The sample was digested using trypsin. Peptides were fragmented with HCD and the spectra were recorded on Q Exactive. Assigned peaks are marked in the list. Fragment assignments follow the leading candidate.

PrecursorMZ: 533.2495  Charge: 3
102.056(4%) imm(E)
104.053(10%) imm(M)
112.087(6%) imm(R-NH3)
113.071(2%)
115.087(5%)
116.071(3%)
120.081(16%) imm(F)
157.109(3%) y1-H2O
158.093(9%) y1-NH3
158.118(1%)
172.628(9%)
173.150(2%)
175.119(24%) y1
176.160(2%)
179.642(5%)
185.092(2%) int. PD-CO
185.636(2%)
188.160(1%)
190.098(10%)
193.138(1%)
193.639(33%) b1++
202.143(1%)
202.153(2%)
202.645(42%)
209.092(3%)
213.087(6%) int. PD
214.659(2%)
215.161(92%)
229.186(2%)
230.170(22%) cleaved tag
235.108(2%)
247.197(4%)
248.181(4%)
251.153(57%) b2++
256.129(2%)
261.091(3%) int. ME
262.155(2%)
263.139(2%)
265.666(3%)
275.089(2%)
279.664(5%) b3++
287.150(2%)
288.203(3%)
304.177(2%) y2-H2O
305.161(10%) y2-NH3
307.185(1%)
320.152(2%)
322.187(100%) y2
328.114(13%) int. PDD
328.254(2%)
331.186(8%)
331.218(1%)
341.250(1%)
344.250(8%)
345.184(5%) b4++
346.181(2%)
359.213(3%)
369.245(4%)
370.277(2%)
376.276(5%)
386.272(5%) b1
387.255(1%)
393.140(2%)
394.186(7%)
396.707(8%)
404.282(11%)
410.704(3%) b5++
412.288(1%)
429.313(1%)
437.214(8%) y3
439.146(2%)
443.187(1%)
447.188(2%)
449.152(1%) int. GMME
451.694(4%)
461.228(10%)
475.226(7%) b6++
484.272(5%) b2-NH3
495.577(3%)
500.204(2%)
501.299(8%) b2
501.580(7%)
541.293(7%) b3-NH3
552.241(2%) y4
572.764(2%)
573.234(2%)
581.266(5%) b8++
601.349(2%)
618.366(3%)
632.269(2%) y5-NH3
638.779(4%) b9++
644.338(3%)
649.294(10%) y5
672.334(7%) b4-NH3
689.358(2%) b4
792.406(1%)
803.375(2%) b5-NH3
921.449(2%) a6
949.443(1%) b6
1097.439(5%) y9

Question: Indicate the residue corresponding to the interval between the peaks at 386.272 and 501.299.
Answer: Here the gap is 115.027, a match for asparagine (N) with deamidation with its residue mass of 115.027.

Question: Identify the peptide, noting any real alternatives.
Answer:
#1 [TMT6plex]-RN[Deamidated]GMMEPDDFR [secure]